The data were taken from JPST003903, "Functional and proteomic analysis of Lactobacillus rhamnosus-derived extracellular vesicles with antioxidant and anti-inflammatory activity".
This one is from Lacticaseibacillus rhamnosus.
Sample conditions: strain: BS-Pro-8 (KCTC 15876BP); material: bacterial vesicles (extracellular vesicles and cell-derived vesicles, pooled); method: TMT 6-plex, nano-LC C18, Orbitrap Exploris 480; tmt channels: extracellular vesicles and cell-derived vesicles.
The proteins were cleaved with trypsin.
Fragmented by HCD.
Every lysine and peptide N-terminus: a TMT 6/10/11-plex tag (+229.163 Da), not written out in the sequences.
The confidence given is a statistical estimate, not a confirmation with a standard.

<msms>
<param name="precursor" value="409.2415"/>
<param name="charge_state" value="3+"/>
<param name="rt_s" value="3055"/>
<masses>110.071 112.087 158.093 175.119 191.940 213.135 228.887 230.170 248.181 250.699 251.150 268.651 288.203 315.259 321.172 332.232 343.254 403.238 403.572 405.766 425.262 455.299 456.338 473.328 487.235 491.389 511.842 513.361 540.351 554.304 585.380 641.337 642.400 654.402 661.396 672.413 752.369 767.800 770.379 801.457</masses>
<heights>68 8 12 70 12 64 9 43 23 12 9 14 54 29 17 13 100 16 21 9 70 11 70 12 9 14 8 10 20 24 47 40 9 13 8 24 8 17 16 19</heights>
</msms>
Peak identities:
* 175.119 = y1 +R
* 288.203 = y2 +L
* 425.262 = y3 +H
* 213.135 = y3++
* 554.304 = y4 +E
* 641.337 = y5 +S
* 321.172 = y5++
* 770.379 = y6 +E
* 343.254 = b1 +I
* 456.338 = b2 +I
* 585.380 = b3 +E
* 672.413 = b4 +S
* 801.457 = b5 +E
* 158.093 = y1-NH3
* 268.651 = y4-H2O++
* 752.369 = y6-H2O
* 654.402 = b4-H2O
* 315.259 = a1
* 403.238 = parent-H2O+++
* 251.150 = HL internal
* 110.071 = immonium H
* 112.087 = immonium R-NH3
* 230.170 = whole tag
* 403.572 = parent-H2O+++ 13C
Proposed peptide: IIESEHLR
Reliability: almost certain
Also possible: nothing close
Elemental formula: C51[13C]4H93N14[15N]O16 | Theoretical neutral mass: 1224.7029 Da | Matched intensity: 81% | Cleavages seen: 7 of 7 | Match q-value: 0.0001 | Source protein: Guanylate kinase (gmk, A0A2A5L7D1) | Location: 182-189 | Taxon: Lacticaseibacillus rhamnosus | Observed mass: 1224.703 Da